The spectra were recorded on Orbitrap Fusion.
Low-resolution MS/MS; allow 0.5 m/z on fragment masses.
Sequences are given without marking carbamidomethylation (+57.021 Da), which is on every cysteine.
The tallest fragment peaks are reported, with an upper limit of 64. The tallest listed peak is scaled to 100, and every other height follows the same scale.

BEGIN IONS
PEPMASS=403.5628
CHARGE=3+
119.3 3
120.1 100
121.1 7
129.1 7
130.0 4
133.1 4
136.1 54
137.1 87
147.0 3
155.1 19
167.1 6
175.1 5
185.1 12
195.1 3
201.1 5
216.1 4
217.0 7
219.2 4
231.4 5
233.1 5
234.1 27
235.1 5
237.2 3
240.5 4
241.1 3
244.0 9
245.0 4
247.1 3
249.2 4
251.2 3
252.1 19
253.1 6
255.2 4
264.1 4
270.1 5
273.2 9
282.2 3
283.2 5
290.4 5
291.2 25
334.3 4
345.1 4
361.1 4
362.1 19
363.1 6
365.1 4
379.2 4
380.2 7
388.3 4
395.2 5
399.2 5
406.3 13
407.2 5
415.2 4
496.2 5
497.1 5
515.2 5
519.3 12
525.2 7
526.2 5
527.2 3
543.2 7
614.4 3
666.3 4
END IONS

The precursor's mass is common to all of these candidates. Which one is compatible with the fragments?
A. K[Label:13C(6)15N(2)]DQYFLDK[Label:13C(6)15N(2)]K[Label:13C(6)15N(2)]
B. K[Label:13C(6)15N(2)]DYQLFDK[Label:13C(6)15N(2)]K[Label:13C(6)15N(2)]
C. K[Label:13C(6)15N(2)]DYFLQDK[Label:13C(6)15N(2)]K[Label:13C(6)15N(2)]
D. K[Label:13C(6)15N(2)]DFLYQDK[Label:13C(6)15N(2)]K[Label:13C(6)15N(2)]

(A)
Matched b and y fragment ions: 9 for A, 7 for B, 5 for C and 5 for D.

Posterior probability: 99%
Assigned peaks:
120.1 → Imm-F
137.1 → y1-H2O
136.1 → Imm-Y
234.1 → b2-H2O
291.2 → y2
252.1 → b2
155.1 → y1
362.1 → b3-H2O
406.3 → y3
519.3 → y4
273.2 → y2-H2O
380.2 → b3
543.2 → b4
363.1 → b3-H2O 13C
407.2 → y3 13C
666.3 → y5